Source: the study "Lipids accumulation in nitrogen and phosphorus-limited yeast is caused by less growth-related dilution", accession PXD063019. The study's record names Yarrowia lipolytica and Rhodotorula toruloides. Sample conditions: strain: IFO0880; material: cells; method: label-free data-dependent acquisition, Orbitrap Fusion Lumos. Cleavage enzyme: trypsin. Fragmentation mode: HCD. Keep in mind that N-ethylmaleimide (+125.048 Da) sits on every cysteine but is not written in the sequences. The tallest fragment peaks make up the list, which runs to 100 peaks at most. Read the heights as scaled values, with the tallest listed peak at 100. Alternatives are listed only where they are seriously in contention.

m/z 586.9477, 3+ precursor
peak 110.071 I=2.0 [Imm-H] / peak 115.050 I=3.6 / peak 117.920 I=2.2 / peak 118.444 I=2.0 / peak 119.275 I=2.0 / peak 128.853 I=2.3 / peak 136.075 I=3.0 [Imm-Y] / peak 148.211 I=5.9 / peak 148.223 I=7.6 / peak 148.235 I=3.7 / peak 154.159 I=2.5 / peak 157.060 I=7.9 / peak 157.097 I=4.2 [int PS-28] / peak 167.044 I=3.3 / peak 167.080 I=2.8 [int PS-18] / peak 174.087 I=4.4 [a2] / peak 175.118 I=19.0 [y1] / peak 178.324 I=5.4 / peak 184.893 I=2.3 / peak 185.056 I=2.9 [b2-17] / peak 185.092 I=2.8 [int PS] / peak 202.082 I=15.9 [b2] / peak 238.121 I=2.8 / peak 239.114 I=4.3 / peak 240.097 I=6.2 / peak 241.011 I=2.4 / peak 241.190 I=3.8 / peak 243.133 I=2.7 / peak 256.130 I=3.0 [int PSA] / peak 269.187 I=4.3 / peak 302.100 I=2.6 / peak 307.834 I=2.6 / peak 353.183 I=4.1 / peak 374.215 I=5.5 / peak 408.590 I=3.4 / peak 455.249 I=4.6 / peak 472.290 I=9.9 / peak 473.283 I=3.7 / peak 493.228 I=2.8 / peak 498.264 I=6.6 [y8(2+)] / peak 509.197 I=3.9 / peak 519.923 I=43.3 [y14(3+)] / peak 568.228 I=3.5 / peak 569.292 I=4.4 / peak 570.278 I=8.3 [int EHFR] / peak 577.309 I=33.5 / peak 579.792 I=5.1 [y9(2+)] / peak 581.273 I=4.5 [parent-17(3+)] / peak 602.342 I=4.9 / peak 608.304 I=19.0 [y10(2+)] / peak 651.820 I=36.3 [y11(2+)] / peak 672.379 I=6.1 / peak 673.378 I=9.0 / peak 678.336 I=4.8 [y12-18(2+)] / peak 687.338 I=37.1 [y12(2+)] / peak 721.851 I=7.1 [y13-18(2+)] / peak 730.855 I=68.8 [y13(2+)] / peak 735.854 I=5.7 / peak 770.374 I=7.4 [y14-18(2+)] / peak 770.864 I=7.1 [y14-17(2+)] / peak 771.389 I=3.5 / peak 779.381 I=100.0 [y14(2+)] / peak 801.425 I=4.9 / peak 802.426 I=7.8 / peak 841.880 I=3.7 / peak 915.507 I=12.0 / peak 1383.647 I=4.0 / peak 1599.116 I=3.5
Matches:
#1 SNPSASGYGPPEHFRR [0.99]
Mods: none
Chemical formula: C76H111N25O24
Calculated mass: 1757.8234 Da
Mass error: -1.2 ppm
Bonds covered: 8 of 15
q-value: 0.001
Neutral mass: 1757.821 Da
Likely interfering peptide: QQLEAQVAQR [z=2] - y3 374.215, y4 473.283, y6 672.379, y7 801.425